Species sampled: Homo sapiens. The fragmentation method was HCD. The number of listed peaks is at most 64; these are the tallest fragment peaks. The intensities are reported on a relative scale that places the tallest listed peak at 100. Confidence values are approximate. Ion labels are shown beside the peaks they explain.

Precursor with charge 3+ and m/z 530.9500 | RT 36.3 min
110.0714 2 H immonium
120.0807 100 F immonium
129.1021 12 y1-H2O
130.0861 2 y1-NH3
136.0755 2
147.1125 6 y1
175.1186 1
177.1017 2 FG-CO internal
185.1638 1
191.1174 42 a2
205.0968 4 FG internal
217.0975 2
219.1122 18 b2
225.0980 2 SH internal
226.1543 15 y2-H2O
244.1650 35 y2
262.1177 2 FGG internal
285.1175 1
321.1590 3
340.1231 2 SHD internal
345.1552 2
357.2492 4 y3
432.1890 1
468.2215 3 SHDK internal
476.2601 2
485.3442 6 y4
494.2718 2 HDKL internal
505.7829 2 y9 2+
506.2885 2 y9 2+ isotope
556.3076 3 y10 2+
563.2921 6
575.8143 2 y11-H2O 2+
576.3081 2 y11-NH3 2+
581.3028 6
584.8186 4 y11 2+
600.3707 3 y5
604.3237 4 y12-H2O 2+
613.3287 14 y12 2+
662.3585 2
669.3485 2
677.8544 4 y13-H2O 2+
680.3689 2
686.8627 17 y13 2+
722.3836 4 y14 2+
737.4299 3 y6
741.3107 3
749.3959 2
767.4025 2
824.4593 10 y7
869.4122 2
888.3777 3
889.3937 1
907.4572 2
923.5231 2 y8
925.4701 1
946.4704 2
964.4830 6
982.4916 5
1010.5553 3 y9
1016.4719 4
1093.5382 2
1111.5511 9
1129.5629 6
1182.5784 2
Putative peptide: FAFGGTSVSHDKLPK (confidence 0.90)
Precursor error: +5.0 ppm
Matched intensity: 80%
Cleavages seen: 14 of 14
From protein: Ectoderm-neural cortex protein 1 (ENC1, O14682)
Residues: 447-461
Species: Homo sapiens
Precursor neutral mass: 1589.828 Da